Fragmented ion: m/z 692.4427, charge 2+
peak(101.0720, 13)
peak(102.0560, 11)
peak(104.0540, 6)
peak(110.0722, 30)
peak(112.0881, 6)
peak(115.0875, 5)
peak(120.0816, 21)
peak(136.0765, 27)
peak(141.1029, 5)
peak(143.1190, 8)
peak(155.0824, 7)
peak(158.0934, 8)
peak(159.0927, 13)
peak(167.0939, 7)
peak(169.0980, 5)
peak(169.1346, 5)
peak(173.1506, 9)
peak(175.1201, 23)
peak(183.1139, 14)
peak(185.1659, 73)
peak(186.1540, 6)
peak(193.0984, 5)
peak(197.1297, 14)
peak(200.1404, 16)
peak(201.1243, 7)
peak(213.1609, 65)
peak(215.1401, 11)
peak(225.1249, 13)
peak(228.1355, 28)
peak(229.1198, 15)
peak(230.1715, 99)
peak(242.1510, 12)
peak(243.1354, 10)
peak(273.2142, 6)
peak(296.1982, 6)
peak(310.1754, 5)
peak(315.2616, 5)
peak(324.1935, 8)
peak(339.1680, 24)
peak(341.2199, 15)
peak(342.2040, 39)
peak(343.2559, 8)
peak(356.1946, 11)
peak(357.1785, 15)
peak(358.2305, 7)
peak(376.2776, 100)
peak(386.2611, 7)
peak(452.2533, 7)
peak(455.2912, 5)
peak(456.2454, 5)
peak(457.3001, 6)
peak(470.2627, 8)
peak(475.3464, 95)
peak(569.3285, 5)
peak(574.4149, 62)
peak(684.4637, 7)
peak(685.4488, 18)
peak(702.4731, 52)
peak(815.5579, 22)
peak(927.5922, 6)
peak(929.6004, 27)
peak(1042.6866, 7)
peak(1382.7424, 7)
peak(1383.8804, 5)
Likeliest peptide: LVELNLQVVK[TMT6plex]
Est. probability: 99%
Modified residues: a TMT 6/10/11-plex tag on K10
Precursor mass error: +0.6 ppm
Cleavages seen: 8 of 9
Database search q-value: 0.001
Taxon: Cupriavidus necator
Precursor neutral mass: 1382.871 Da
Order not fixed by the main ion series: L1-V2
Fragment ions: y1 = 376.2776 | y2 = 475.3464 | y3 = 574.4149 | y4 = 702.4731 | y5 = 815.5579 | y6 = 929.6004 | y7 = 1042.6866 | b2 = 213.1609 | b3 = 342.2040 | b4 = 455.2912 | b5 = 569.3285 | y4-18 = 684.4637 | y4-17 = 685.4488 | b3-18 = 324.1935 | a2 = 185.1659 | precursor = 1383.8804 | internal-LN-28 = 200.1404 | internal-VE-28 = 201.1243 | internal-EL-28 = 215.1401 | internal-EL-18 = 225.1249 | internal-LN = 228.1355 | internal-VE = 229.1198 | internal-LQ = 242.1510 | internal-EL = 243.1354 | internal-ELN-18 = 339.1680 | internal-LNL = 341.2199 | internal-NLQ = 356.1946 | internal-ELN = 357.1785 | internal-VELN = 456.2454 | internal-ELNL = 470.2627 | Imm-Q = 101.0720 | Imm-E = 102.0560 | tag ion = 230.1715

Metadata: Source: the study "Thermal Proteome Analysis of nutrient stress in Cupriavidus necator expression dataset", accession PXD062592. Organism(s): Cupriavidus necator H16. Cells lysed in urea or heated over a 30–100 °C gradient then lysed; tryptic digestion, TMT-10plex labelling for thermal profiling; nano-LC C18, 300 min gradient; Q Exactive positive mode, top-12 DDA HCD; MaxQuant search. Conditions of this sample: strain: H16; material: cells. For digestion, trypsin was used. The mass spectrometer used for acquisition was Q Exactive. Peaks come from MaxQuant's processed lists, in which most multiply charged fragments are given as 1+.